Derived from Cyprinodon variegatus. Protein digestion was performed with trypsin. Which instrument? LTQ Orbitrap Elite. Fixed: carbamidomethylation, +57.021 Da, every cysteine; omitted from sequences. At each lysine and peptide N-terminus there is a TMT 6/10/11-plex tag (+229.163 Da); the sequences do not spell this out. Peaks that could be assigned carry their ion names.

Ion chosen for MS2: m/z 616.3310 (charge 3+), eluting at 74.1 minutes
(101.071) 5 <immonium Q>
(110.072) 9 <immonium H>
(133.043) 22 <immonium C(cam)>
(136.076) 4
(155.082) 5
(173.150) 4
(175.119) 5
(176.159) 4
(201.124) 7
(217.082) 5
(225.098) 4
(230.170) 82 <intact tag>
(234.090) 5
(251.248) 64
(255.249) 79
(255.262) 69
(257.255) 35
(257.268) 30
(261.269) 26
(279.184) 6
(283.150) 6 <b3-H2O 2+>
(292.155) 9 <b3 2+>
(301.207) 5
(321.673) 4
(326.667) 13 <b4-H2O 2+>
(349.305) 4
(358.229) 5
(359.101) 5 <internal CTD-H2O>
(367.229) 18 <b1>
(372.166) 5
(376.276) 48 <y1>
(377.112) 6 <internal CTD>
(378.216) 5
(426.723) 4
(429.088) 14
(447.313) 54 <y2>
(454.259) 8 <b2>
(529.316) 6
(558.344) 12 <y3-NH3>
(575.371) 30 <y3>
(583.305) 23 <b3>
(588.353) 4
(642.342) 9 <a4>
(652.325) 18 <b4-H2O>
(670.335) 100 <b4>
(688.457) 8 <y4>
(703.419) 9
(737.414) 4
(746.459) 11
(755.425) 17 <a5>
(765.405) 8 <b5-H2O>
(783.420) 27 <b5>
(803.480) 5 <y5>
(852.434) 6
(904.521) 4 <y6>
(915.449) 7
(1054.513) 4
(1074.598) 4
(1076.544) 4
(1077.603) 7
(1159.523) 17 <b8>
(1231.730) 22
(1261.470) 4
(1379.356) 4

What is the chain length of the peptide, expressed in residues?
Number of residues: 12.

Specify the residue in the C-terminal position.
Lysine [K].

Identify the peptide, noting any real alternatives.
HSESLCTDLQAK
Reliability: 99%
Other candidates: none found

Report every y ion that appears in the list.
y1, y2, y3, y4, y5 and y6.

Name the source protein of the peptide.
Coiled-coil-helix-coiled-coil-helix domain containing 6b (A0A3Q2CJY7), residues 186 to 197.